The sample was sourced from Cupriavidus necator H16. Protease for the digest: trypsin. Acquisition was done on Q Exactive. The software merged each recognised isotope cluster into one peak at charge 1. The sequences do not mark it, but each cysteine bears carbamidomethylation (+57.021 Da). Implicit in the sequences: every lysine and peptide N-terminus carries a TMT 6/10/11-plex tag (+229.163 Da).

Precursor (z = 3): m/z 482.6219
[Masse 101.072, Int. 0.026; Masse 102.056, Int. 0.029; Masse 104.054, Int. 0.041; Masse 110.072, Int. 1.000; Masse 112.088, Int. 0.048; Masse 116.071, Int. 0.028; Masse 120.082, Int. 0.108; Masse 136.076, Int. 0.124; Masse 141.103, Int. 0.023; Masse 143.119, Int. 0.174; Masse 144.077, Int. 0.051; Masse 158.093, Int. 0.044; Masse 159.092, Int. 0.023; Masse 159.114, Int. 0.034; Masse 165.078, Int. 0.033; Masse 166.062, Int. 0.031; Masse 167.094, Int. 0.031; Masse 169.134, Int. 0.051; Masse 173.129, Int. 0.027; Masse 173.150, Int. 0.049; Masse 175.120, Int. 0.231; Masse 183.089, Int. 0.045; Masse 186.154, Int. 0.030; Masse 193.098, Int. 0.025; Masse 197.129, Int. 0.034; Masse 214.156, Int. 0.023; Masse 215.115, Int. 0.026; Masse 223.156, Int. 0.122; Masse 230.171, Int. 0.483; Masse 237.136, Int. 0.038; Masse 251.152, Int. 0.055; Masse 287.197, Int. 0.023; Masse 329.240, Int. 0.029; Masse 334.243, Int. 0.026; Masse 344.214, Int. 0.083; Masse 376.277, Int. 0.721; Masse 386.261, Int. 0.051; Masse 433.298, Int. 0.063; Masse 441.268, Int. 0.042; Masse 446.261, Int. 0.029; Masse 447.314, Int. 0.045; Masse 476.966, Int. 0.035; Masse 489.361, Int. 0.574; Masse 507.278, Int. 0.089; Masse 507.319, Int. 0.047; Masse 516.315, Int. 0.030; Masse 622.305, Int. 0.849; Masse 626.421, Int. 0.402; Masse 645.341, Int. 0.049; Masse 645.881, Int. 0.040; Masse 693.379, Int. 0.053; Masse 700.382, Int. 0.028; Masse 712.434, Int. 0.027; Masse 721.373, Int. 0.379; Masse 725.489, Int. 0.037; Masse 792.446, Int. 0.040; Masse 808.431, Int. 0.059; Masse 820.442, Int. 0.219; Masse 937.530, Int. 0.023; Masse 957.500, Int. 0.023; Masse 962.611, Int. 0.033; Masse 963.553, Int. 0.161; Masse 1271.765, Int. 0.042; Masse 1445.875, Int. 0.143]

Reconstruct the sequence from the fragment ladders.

Precursor (3+) at m/z 482.6219: neutral mass 1444.844 Da.

For the y series, read from the C-terminus and start from water plus a proton (19.018):
y1 376.277: +357.259 = K(+229.16)
y2 489.361: +113.084 = L/I
y3 626.421: +137.060 = H
y4 725.489: +99.068 = V
Remaining mass between the last y ion and MH+: 720.36 = a gap that this step does not resolve

The b ladder begins at 1.007 (a proton) and is read from the N-terminus:
b1 344.214: +343.207 = N with the terminal +229.16
b2 507.278: +163.064 = Y
b3 622.305: +115.027 = D
b4 721.373: +99.068 = V
b5 820.442: +99.069 = V
b6 957.500: +137.058 = H
From the final b ion to the whole peptide (MH+ minus water): 470.34 = a mass that would fit K(+229.16) + L/I

The peptide matched here is NYDVVHIK; its mass is calculated as 1444.844 Da. The steps do not tell L from I, so the letters chosen there are not shown by the ladders.

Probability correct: 99%
Explained peaks:
y1+ 376.277
y2+ 489.361
y3+ 626.421
y4+ 725.489
b1+ 344.214
b2+ 507.278
b3+ 622.305
b4+ 721.373
b5+ 820.442
b6+ 957.500
a4+ 693.379
a5+ 792.446
internal-HI-CO 223.156
internal-VH 237.136
internal-HI 251.152
imm H 110.072
imm Y 136.076
tag ion 230.171